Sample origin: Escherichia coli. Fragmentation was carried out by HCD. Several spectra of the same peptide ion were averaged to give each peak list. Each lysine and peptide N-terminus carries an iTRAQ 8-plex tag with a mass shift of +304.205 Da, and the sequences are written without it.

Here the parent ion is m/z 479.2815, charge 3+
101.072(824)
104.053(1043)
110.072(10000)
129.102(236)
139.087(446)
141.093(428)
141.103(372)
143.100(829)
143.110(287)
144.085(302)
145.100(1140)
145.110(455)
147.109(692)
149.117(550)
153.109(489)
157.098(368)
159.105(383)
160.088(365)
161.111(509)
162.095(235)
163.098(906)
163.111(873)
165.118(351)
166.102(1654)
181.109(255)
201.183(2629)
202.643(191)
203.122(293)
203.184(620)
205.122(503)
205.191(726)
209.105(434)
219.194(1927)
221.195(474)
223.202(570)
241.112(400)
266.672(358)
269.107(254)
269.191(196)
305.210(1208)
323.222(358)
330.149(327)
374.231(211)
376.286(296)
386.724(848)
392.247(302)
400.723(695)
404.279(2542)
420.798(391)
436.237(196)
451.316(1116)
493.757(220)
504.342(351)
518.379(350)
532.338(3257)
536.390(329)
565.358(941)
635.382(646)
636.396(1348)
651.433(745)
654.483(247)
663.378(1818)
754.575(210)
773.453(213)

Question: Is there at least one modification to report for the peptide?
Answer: No modification to report.

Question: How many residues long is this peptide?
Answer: A total of 7 residues.

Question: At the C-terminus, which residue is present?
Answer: Lysine, K.

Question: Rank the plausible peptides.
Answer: VQMHANK, 99%

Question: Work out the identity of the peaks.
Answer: 101.072 is Q immonium; 104.053 is M immonium; 110.072 is H immonium; 181.109 is internal-HA-CO; 209.105 is internal-HA; 241.112 is internal-MH-CO; 269.107 is internal-MH; 305.210 is intact tag; 376.286 is a1; 400.723 is b4^2; 404.279 is b1; 436.237 is b5^2; 451.316 is y1; 504.342 is a2; 532.338 is b2; 565.358 is y2; 635.382 is a3; 636.396 is y3; 663.378 is b3; 773.453 is y4

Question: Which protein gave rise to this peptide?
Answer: Elongation factor G (fusA, P0A6M8), residues 364 to 370.

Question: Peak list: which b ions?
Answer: b1, b2, b3, b4 and b5.

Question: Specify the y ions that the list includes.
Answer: y1, y2, y3 and y4.

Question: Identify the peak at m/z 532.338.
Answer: That's b2 at m/z 532.338, in other words the first 2 residues (VQ), charge 1+.